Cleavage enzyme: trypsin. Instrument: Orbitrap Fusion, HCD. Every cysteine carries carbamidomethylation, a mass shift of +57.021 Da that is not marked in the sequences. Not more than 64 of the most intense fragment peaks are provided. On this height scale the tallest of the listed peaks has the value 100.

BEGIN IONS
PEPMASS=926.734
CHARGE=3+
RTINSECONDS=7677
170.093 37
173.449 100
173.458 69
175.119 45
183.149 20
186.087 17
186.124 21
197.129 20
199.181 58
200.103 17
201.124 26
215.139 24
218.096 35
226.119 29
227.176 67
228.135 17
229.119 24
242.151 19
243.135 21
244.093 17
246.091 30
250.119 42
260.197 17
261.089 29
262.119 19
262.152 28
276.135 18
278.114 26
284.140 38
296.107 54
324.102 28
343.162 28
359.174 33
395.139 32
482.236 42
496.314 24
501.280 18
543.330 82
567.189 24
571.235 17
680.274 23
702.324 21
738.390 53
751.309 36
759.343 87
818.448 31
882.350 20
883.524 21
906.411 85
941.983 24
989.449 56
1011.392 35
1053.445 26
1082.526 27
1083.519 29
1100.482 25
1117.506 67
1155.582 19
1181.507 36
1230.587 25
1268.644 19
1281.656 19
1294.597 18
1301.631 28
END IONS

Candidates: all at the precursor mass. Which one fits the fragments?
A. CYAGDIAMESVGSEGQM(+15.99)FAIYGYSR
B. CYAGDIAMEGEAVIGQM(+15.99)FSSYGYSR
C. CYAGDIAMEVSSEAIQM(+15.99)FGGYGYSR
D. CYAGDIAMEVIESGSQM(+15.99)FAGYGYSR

Answer C: CYAGDIAMEVSSEAIQM(+15.99)FGGYGYSR. The counts of b and y ions that match are 10 for A, 10 for B, 16 for C and 11 for D.

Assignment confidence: 99%
Explained peaks:
- y1, 175.119
- y2, 262.152
- y4, 482.236
- y6, 702.324
- y7, 759.343
- y8, 906.411
- y9, 1053.445
- y10, 1181.507
- y11, 1294.597
- b2, 324.102
- b3, 395.139
- b5, 567.189
- b6, 680.274
- b7, 751.309
- b8, 882.350
- b9, 1011.392
- y9-CH4SO, 989.449
- y10-CH4SO, 1117.506
- y11-CH4SO, 1230.587
- y12-CH4SO, 1301.631
- a2, 296.107
- AGD internal, 244.093
- FGG internal, 262.119
- GGY internal, 278.114